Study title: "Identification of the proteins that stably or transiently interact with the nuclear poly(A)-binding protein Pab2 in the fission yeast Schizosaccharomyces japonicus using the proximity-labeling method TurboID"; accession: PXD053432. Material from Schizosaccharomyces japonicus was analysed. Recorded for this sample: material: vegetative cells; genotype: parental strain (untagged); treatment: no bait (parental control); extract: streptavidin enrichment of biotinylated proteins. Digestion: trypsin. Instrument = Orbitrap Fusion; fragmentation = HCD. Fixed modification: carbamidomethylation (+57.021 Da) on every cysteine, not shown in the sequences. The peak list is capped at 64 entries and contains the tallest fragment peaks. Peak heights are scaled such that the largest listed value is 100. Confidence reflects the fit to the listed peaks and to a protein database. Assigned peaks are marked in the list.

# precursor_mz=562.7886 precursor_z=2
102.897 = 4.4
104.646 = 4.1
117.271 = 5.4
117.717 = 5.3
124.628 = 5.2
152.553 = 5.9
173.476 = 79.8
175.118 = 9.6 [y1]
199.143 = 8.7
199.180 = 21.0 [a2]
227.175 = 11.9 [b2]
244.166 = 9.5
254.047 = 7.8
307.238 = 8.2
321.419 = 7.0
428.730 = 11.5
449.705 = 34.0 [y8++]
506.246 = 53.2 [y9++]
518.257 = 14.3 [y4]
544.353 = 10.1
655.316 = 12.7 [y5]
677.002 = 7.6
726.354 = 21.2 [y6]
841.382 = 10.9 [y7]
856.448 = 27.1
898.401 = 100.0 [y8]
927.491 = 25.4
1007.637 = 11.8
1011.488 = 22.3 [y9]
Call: ILGDAHDLDR
Chance of being right: 0.99
Modifications: none
Theoretical neutral mass: 1123.5622 Da
Error: +0.4 ppm
Bond coverage: 7 of 9
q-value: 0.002
Observed mass: 1123.563 Da